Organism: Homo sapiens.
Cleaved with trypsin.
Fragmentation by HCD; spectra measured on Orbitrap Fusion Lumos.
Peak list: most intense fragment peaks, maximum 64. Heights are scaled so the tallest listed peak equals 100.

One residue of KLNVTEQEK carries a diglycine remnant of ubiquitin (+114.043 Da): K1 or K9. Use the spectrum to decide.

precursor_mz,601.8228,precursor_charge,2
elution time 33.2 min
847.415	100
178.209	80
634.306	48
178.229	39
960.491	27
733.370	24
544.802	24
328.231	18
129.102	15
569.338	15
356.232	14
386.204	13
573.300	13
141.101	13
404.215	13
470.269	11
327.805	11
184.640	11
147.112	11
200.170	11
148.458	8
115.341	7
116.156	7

The ion evidence from y5 at 634.306, y6 at 733.370 and y8 at 960.491 matches a modified K1 and not a modification on K9. K1 carries the modification: K[+114.0429]LNVTEQEK.

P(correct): 0.99
Interpreted peaks:
129.102: y1-H2O
147.112: y1
328.231: a2
356.232: b2
386.204: y3-H2O
404.215: y3
470.269: b3
569.338: b4
634.306: y5
733.370: y6
847.415: y7
960.491: y8